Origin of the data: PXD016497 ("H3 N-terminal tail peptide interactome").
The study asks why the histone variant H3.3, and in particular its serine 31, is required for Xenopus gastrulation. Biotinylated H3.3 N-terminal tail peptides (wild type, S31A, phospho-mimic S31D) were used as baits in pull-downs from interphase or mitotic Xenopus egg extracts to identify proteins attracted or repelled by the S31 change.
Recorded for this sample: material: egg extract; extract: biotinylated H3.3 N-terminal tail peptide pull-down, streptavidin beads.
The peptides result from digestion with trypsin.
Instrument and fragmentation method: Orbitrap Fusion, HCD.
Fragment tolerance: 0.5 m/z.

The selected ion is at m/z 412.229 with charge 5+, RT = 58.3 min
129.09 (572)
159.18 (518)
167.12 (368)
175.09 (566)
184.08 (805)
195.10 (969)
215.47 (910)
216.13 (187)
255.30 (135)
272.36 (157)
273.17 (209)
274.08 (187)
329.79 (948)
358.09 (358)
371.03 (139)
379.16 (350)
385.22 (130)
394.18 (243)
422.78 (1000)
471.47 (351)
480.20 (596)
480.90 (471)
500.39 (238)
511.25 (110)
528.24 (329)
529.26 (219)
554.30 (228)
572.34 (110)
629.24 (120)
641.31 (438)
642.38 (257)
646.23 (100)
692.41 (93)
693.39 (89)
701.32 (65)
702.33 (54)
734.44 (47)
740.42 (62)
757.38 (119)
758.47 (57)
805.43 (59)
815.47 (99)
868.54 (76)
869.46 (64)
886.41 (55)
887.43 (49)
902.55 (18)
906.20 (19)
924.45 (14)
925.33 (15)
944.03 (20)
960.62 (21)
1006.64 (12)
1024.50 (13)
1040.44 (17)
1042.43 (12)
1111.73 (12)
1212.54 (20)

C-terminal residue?
Arginine (R).

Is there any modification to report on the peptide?
No, none to report.

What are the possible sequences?
GHYTIGKEIVDSVLDRVR (near certain)

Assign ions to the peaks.
167.12: a2 | 175.09: y1 | 195.10: b2 | 216.13: y3++ | 273.17: y4++ | 329.79: y5++ | 358.09: b3 | 379.16: b7++ or y6++ | 422.78: y7++ | 480.20: y8++ | 500.39: b9++ | 554.30: b5-H2O | 572.34: b5 | 629.24: b6 | 734.44: y13-H2O++ | 757.38: y6 or b7 | 805.43: b15-H2O++ | 868.54: b8-H2O | 886.41: b8

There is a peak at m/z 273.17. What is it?
m/z 273.17 is identified as y4++, representing the last 4 residues (DRVR), charge 2+.

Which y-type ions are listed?
y1, y3, y4, y5, y7 and y8.